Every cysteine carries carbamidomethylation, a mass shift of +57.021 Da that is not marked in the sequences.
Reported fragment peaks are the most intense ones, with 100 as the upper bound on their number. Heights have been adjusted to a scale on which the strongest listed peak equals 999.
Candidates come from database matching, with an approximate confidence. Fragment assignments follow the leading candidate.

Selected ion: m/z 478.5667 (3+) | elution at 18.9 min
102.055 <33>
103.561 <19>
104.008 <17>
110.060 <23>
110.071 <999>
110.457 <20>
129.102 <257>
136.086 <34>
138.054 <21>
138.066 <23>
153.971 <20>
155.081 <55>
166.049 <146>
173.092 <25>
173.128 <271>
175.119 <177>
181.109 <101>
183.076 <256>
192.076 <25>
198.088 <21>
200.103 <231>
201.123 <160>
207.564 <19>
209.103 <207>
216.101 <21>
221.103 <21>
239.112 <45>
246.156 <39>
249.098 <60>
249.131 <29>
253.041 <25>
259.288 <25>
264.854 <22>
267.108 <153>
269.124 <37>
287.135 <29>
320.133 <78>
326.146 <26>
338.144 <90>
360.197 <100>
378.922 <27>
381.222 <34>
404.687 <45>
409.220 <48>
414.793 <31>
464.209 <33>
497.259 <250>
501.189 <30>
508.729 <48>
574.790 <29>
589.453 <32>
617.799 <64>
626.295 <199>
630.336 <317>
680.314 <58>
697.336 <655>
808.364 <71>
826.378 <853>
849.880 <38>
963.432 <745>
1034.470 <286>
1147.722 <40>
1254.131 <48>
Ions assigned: 102.055 = Imm-E, 110.071 = Imm-H, 173.128 = int. SL-CO, 175.119 = y1, 181.109 = int. AH-CO, 183.076 = b2-NH3, 200.103 = b2, 201.123 = int. SL, 209.103 = int. AH, 239.112 = int. HE-CO, 246.156 = y2, 249.098 = int. HE-H2O, 249.131 = y4++, 267.108 = int. HE, 269.124 = b3-H2O, 287.135 = b3, 320.133 = int. AHE-H2O, 338.144 = int. AHE, 360.197 = y3, 404.687 = y7-H2O++, 409.220 = int. SLAH, 497.259 = y4, 508.729 = y9-H2O++, 617.799 = y11++, 626.295 = y5, 680.314 = y6-NH3, 697.336 = y6, 808.364 = y7-H2O, 826.378 = y7, 963.432 = y8, 1034.470 = y9
Possible peptides:
- AQSLAHEAEHNAR	0.99
PTMs: none
Mass error: -1.7 ppm
Intensity explained: 81%
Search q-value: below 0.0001
Protein: Methyl-accepting chemotaxis protein (HMPREF9195_02195, A0AA87NPN1)
Position in protein: 93-105
Measured neutral mass: 1432.678 Da
Residues the ladder does not order: A1-Q2

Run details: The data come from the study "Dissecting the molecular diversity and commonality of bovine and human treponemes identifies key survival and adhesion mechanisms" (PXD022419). Sample details: material: cell pellet. Proteolysis: trypsin. Mass spectrometer used: Q Exactive.